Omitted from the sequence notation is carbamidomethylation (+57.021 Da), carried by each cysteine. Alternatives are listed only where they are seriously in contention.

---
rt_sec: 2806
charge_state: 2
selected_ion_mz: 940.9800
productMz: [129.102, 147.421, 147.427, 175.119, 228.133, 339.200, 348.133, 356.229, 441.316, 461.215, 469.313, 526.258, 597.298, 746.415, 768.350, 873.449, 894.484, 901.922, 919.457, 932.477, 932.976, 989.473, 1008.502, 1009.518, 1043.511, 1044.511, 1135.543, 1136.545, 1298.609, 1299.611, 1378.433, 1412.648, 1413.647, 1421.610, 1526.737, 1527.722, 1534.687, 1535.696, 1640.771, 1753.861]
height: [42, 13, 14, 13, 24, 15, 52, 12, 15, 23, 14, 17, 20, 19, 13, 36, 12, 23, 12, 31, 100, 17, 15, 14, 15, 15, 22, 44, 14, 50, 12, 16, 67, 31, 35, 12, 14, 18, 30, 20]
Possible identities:
1. KLNINYFDYLATSYR: confident
Modifications: none | Elemental formula: C88H129N21O25 | Precursor mass error: -0.7 ppm | Bond coverage: 8 of 14 | Observed mass: 1879.945 Da
Peak labels: 175.119 y(1), 339.200 b(3)-17, 356.229 b(3), 441.316 a(4), 469.313 b(4), 526.258 y(4), 597.298 y(5), 746.415 b(6), 873.449 y(7), 932.477 prec-17^2+, 1008.502 b(8), 1135.543 y(9), 1298.609 y(10), 1412.648 y(11), 1526.737 b(13)-17

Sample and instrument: Sample details: run type: standard. For these spectra the fragmentation method was HCD. Sample: chemically synthesised peptides.